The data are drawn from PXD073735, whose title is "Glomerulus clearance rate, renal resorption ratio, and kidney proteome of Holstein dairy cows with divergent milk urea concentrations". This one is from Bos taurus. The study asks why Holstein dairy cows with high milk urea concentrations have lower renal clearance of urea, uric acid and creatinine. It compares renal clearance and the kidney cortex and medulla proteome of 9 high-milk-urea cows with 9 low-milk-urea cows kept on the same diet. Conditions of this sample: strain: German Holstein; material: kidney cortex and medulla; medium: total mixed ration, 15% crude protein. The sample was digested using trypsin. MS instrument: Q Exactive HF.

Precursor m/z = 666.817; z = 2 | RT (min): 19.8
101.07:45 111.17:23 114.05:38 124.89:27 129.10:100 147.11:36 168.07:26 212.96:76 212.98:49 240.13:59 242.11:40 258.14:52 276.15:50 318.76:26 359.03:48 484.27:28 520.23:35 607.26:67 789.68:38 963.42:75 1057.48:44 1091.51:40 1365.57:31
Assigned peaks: 147.11 y1, 276.15 y2, 520.23 y4, 607.26 y5, 963.42 y8, 1091.51 y9, 114.05 b1, 242.11 b2, 1057.48 b9, 129.10 y1-H2O, 258.14 y2-H2O, 101.07 immonium Q
Top hit: [+42.0106]-AQKDQLSEDEK (confidence 99%)
Mods: acetylation on the N-terminus | Elemental formula: C54H89N15O24 | Intensity explained: 59% | Backbone bonds with an ion: 7 of 10 | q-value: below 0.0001 | Protein: Myosin-11 (MYH11, A0A3Q1LWN6) | Precursor neutral mass: 1331.619 Da | Residues whose order the peaks leave open: D4-L6, E8-D9